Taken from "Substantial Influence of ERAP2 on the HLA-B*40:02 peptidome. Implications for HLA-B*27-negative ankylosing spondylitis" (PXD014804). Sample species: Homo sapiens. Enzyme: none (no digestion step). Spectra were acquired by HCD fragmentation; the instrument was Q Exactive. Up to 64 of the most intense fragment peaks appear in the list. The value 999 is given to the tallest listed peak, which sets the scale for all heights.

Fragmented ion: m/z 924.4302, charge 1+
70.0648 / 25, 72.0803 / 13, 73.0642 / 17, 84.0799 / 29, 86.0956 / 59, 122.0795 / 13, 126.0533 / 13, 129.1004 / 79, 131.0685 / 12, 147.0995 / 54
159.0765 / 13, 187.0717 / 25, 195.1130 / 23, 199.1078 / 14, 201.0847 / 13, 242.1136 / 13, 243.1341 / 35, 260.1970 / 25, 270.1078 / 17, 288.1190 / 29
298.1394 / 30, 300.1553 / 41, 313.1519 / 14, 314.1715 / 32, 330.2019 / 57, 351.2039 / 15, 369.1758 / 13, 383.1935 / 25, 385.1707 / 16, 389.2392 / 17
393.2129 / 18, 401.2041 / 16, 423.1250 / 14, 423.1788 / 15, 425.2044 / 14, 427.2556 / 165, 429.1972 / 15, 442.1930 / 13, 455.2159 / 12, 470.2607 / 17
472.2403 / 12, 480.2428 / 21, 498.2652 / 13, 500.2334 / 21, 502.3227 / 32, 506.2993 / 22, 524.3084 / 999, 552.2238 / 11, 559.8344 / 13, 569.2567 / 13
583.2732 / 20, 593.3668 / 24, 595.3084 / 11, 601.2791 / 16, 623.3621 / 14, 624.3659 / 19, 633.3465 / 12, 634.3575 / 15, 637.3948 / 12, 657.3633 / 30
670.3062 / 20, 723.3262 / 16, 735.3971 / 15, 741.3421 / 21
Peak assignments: y4+ 425.2044 | b2+ 187.0717 | b3+ 300.1553 | b4+ 429.1972 | b5+ 500.2334 | b6+ 601.2791 | b6-H2O+ 583.2732 | b7-H2O+ 670.3062 | b8-H2O+ 741.3421 | a2+ 159.0765 | a5+ 472.2403 | L/I immonium 86.0956
Candidates:
1) GELEATSAF (strong, 90%)
Bond coverage: 5 of 8; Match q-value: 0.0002; From protein: Telomeric repeat-binding factor 2-interacting protein 1 (TERF2IP, Q9NYB0); Protein's organism: Homo sapiens; Neutral mass: 923.423 Da
Probably co-isolated: AESLPPPTL, 1+, precursor 924.50. Ions: b2+ 201.0847 | b3+ 288.1190 | y3+ 330.2019 | b4+ 401.2041 | y4+ 427.2556 | y5+ 524.3084 | b6+ 595.3084 | y6+ 637.3948